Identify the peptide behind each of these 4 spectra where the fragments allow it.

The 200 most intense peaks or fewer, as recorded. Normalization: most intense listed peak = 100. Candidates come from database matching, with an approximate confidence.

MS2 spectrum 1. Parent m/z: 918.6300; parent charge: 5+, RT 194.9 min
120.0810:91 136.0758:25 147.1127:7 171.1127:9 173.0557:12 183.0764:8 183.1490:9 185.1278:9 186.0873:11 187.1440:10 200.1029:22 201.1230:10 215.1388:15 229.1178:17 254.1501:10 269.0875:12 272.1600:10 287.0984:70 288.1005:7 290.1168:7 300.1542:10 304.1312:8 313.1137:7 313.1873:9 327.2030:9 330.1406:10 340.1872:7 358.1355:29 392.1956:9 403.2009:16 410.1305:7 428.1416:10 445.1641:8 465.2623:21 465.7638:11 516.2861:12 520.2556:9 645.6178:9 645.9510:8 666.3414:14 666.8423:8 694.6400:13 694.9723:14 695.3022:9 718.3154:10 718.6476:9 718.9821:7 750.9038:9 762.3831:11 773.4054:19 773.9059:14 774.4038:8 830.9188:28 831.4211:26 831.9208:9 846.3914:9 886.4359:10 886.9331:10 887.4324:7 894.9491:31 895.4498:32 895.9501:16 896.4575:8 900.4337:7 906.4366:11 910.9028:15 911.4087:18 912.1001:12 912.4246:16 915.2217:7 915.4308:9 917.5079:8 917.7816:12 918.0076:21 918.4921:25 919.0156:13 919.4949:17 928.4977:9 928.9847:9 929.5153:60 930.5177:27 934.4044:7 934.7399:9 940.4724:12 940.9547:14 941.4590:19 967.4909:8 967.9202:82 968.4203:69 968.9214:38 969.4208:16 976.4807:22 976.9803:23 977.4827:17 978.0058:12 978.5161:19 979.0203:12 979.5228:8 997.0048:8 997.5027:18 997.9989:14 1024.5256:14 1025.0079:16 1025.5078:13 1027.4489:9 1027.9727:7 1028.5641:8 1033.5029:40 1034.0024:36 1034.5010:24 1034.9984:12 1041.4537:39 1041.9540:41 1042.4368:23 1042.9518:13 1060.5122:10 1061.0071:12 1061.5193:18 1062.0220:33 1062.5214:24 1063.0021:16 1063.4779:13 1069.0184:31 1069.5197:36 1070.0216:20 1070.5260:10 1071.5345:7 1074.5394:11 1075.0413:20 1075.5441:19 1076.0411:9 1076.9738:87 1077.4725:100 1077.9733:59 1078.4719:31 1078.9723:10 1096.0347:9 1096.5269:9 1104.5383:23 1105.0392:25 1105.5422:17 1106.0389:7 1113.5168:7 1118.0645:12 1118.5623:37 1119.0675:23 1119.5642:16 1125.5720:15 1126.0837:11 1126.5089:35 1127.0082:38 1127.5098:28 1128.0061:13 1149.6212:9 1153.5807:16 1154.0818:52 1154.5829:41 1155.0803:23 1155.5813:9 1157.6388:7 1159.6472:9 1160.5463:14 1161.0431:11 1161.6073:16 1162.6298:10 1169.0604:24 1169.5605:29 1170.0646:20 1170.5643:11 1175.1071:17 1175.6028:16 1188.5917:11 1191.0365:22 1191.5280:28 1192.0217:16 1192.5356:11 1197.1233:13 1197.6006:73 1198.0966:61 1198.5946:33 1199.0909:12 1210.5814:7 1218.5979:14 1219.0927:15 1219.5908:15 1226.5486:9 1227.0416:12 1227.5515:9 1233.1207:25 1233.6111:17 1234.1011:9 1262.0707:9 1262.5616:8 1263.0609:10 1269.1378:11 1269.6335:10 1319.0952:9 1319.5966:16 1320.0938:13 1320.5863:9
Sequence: GTNESLERQMREMEENFAVEAANYQDTIGRLQDEIQNMK at M+1
Estimated probability: 0.90
Not ruled out: none close
Modified residues: none | Calculated mass: 4587.1064 Da
Identified fragments: 120.0810: imm(F), 136.0758: imm(Y), 147.1127: y1+, 171.1127: internal AV, 186.0873: internal AN, 187.1440: internal TI-CO, 201.1230: internal SL, 215.1388: internal TI, 229.1178: internal VE, 254.1501: internal TIG-H2O, 272.1600: internal TIG, 300.1542: internal AVE, 392.1956: y3+, 520.2556: y4+, 645.6178: b16+++, 645.9510: b16+++ isotope, 666.3414: y11++, 666.8423: y11++ isotope, 694.6400: b17+++, 694.9723: b17+++ isotope, 695.3022: b17+++ 2nd isotope, 718.3154: b18+++, 718.6476: b18+++ isotope, 718.9821: b18+++ 2nd isotope, 762.3831: y6+, 773.4054: y13++, 773.9059: y13++ isotope, 774.4038: y13++ 2nd isotope, 830.9188: y14++, 831.4211: y14++ isotope, 831.9208: y14++ 2nd isotope, 886.4359: y15-NH3++, 886.9331: y15-NH3++ isotope, 887.4324: y15-NH3++ 2nd isotope, 894.9491: y15++, 895.4498: y15++ isotope, 895.9501: y15++ 2nd isotope, 896.4575: y15++ 3rd isotope, 910.9028: b15++, 911.4087: b15++ isotope, 967.9202: b16++, 968.4203: b16++ isotope, 968.9214: b16++ 2nd isotope, 969.4208: b16++ 3rd isotope, 976.4807: y16++, 976.9803: y16++ isotope, 977.4827: y16++ 2nd isotope, 1033.5029: y17++, 1034.0024: y17++ isotope, 1034.5010: y17++ 2nd isotope, 1034.9984: y17++ 3rd isotope, 1041.4537: b17++, 1041.9540: b17++ isotope, 1060.5122: y18-NH3++, 1061.0071: y18-NH3++ isotope, 1069.0184: y18++, 1069.5197: y18++ isotope, 1070.0216: y18++ 2nd isotope, 1070.5260: y18++ 3rd isotope, 1076.9738: b18++, 1077.4725: b18++ isotope, 1077.9733: b18++ 2nd isotope, 1078.4719: b18++ 3rd isotope, 1096.0347: y19-NH3++, 1096.5269: y19-NH3++ isotope, 1104.5383: y19++, 1105.0392: y19++ isotope, 1105.5422: y19++ 2nd isotope, 1106.0389: y19++ 3rd isotope, 1118.5623: y9+, 1119.5642: y9+ isotope, 1126.5089: b19++, 1127.0082: b19++ isotope, 1127.5098: b19++ 2nd isotope, 1128.0061: b19++ 3rd isotope, 1160.5463: y20-NH3++, 1161.0431: y20-NH3++ isotope, 1169.0604: y20++, 1169.5605: y20++ isotope, 1170.0646: y20++ 2nd isotope, 1170.5643: y20++ 3rd isotope, 1191.0365: b20++, 1191.5280: b20++ isotope, 1192.0217: b20++ 2nd isotope, 1218.5979: y21++, 1219.0927: y21++ isotope, 1219.5908: y21++ 2nd isotope, 1226.5486: b21++, 1227.0416: b21++ isotope, 1227.5515: b21++ 2nd isotope, 1262.0707: b22++, 1262.5616: b22++ isotope, 1263.0609: b22++ 2nd isotope, 1319.0952: b23++, 1319.5966: b23++ isotope, 1320.0938: b23++ 2nd isotope, 1320.5863: b23++ 3rd isotope

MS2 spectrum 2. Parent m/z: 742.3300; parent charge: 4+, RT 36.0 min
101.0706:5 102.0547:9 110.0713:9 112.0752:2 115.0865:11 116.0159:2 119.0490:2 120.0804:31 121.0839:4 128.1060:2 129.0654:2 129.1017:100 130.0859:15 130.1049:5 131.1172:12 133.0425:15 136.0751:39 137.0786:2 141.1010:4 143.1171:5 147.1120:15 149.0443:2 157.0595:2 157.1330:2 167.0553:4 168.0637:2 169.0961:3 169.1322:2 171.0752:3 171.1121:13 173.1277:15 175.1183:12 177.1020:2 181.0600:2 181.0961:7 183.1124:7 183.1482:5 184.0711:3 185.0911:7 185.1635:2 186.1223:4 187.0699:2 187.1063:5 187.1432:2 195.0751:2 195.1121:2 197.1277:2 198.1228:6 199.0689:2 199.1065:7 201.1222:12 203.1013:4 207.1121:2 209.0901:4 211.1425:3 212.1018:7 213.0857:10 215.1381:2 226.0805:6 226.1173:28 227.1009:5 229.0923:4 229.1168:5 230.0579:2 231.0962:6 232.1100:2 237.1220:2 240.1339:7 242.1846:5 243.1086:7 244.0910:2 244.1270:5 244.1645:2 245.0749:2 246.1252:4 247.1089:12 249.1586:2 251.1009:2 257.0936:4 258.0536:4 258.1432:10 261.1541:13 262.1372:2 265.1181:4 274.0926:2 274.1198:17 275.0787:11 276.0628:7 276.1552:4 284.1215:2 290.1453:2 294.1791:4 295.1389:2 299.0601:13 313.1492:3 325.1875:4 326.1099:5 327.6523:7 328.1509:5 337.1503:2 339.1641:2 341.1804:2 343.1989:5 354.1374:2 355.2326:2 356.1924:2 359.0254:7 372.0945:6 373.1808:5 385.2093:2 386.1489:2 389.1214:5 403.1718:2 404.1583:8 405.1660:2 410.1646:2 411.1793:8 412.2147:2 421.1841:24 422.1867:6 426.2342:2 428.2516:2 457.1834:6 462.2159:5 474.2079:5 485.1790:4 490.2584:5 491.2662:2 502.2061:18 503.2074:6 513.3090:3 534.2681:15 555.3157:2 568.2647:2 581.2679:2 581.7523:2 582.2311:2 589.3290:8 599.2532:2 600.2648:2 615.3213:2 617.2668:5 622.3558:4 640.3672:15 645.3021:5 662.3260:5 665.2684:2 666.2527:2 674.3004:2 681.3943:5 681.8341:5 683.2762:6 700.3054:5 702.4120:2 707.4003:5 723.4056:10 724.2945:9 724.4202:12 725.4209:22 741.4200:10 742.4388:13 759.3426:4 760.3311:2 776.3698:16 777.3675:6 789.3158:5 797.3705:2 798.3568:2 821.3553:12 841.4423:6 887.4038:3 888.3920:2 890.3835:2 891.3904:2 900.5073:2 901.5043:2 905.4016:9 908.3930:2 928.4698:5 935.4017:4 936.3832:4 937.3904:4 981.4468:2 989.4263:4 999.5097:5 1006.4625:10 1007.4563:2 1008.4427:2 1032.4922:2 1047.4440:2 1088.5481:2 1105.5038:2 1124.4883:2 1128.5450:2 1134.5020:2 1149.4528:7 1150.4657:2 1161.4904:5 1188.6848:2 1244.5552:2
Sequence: LC[+57.0215]NNPTPQ[+0.9840]FGGKDC[+57.0215]VGDVTENQIC[+57.0215]NK
Estimated probability: 0.55
Not ruled out: LC[+57.0215]NNPTPQFGGKDC[+57.0215]VGDVTENQIC[+57.0215]NK at M+1 - 0.30
Identified fragments, assuming the first: 101.0706: imm(Q), 102.0547: imm(E), 120.0804: imm(F), 121.0839: imm(F) isotope, 129.1017: y1-H2O+, 130.0859: y1-NH3+, 130.1049: y1-H2O+ isotope, 133.0425: imm(C(cam)), 147.1120: y1+, 244.1270: y2-NH3+, 246.1252: a2+, 261.1541: y2+, 274.1198: b2+, 295.1389: internal NPT-H2O, 313.1492: internal NPT, 328.1509: internal TPQ[+0.9840], 356.1924: internal NQI, 389.1214: internal C[+57.0215]NN, 403.1718: y3-H2O+, 404.1583: y3-NH3+, 421.1841: y3+, 422.1867: y3+ isotope, 474.2079: a4+, 485.1790: b4-NH3+, 502.2061: b4+, 503.2074: b4+ isotope, 534.2681: y4+, 582.2311: b5-NH3+, 599.2532: b5+, 645.3021: y5-NH3+, 662.3260: y5+, 683.2762: b6-NH3+, 700.3054: b6+, 759.3426: y6-NH3+, 760.3311: y13-NH3++, 776.3698: y6+, 777.3675: y6+ isotope, 887.4038: y7-H2O+, 888.3920: y7-NH3+, 908.3930: b8-H2O+, 989.4263: y8-NH3+, 1006.4625: y8+

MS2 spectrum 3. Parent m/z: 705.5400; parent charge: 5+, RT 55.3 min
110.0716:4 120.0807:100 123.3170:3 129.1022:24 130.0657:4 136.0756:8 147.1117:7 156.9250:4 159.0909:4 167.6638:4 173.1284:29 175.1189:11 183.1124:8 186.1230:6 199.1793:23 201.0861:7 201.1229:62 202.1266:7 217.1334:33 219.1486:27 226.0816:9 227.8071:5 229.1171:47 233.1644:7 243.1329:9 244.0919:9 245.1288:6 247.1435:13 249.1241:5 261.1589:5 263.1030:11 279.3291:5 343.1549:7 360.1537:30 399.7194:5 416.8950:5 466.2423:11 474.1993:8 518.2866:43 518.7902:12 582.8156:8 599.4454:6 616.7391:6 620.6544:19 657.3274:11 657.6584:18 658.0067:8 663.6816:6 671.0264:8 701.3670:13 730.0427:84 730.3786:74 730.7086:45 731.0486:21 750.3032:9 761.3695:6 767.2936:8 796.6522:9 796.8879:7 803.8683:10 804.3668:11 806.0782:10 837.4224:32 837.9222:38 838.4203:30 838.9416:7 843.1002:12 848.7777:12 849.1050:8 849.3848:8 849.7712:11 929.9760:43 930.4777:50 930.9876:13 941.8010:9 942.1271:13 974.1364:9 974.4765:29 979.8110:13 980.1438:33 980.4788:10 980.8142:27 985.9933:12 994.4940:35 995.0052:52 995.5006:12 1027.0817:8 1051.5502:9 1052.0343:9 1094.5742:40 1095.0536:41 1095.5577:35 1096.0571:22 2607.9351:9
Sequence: VENPFDFMENISLEGKTNFFEKRVGEYQR
Estimated probability: 0.90
Not ruled out: none close
Modified residues: none | Calculated mass: 3522.6878 Da
Identified fragments: 120.0807: imm(F), 136.0756: imm(Y), 175.1189: y1+, 186.1230: internal GK, 201.1229: a2+, 202.1266: a2+ isotope, 217.1334: internal PF-CO, 226.0816: internal EN-H2O, 229.1171: b2+, 243.1329: internal LE, 244.0919: internal EN, 245.1288: internal PF, 263.1030: internal FD, 343.1549: b3+, 360.1537: internal PFD, 466.2423: y3+, 474.1993: internal NPFD, 518.2866: y8++, 518.7902: y8++ isotope, 582.8156: y9++, 730.0427: y18+++, 730.3786: y18+++ isotope, 730.7086: y18+++ 2nd isotope, 731.0486: y18+++ 3rd isotope, 837.4224: y13++, 837.9222: y13++ isotope, 838.4203: y13++ 2nd isotope, 848.7777: y21+++, 849.1050: y21+++ isotope, 849.3848: b7+, 929.9760: y15++, 930.4777: y15++ isotope, 930.9876: y15++ 2nd isotope, 979.8110: y24+++, 980.1438: y24+++ isotope, 980.4788: y24+++ 2nd isotope, 980.8142: y24+++ 3rd isotope, 985.9933: y16-NH3++, 994.4940: y16++, 1094.5742: y18++

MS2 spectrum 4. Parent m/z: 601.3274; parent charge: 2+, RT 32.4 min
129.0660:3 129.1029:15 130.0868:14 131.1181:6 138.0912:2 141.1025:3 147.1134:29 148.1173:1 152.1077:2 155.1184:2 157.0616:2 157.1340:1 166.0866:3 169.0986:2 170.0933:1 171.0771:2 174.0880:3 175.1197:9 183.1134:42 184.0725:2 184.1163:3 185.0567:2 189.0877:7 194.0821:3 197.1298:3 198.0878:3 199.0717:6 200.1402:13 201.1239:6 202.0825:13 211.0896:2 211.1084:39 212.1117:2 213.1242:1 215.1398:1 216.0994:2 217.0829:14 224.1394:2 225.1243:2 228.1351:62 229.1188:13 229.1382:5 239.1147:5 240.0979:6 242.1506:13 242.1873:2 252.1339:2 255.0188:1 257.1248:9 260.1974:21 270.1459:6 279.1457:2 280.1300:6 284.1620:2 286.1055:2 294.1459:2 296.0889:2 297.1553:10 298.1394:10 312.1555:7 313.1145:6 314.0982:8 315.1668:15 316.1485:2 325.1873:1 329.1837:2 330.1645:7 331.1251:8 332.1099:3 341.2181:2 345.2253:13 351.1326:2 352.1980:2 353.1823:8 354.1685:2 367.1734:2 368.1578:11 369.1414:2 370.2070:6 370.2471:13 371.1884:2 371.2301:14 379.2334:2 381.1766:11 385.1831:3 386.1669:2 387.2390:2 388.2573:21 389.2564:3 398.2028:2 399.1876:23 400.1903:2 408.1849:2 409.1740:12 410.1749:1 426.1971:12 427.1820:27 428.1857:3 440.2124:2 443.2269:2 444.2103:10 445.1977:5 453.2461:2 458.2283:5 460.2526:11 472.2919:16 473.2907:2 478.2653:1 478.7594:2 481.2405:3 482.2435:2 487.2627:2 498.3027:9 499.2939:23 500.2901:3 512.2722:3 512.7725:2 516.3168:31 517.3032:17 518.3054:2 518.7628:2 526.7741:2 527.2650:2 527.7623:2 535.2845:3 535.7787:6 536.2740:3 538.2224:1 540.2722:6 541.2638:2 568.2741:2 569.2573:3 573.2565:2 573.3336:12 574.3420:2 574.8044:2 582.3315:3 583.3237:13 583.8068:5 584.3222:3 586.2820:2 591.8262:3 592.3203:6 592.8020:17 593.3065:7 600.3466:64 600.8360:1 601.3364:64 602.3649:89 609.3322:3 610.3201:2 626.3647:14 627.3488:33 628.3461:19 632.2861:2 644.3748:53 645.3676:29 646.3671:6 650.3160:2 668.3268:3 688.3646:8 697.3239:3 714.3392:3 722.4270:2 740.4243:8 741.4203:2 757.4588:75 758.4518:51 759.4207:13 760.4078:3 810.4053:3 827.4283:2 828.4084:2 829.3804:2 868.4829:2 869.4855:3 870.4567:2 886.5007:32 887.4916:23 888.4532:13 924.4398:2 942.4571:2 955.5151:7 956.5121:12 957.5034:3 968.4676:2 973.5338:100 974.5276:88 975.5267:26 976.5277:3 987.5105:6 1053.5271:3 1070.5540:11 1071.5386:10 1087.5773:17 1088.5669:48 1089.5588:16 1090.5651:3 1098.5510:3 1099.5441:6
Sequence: LNSELQQQLK at M+1
Estimated probability: 0.45
Not ruled out: LN[+0.9840]SELQQQLK - 0.45
Identified fragments, assuming the first: 129.1029: y1-H2O+, 130.0868: y1-NH3+, 147.1134: y1+, 148.1173: y1+ isotope, 174.0880: internal NS-CO, 184.0725: internal NS-H2O, 189.0877: internal SE-CO, 199.0717: internal SE-H2O, 200.1402: a2+, 202.0825: internal NS, 211.1084: b2-NH3+, 212.1117: b2-NH3+ isotope, 217.0829: internal SE, 228.1351: b2+, 229.1382: b2+ isotope, 242.1506: internal LQ, 242.1873: y2-H2O+, 257.1248: internal QQ, 260.1974: y2+, 297.1553: b3-H2O+, 298.1394: b3-NH3+, 312.1555: internal SEL-H2O, 313.1145: internal NSE-H2O, 315.1668: b3+, 330.1645: internal SEL, 331.1251: internal NSE, 370.2070: internal LQQ, 370.2471: y3-H2O+, 371.2301: y3-NH3+, 379.2334: y6++, 385.1831: internal QQQ, 388.2573: y3+, 426.1971: b4-H2O+, 427.1820: b4-NH3+, 428.1857: b4-NH3+ isotope, 444.2103: b4+, 458.2283: internal SELQ, 478.2653: y8-H2O++, 478.7594: y8-NH3++, 498.3027: y4-H2O+, 499.2939: y4-NH3+, 516.3168: y4+, 535.2845: y9-H2O++, 535.7787: y9-NH3++, 540.2722: b5-NH3+, 591.8262: precursor-H2O++, 592.3203: precursor-NH3++, 600.8360: precursor++, 601.3364: precursor++ isotope, 627.3488: y5-NH3+, 644.3748: y5+, 668.3268: b6-NH3+, 757.4588: y6+, 868.4829: y7-H2O+, 869.4855: y7-H2O+ isotope, 886.5007: y7+, 924.4398: b8-NH3+, 955.5151: y8-H2O+, 956.5121: y8-NH3+, 973.5338: y8+, 1070.5540: y9-NH3+, 1087.5773: y9+

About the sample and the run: Species sampled: Homo sapiens. Protein digestion was performed with trypsin. Fragmentation was carried out by HCD.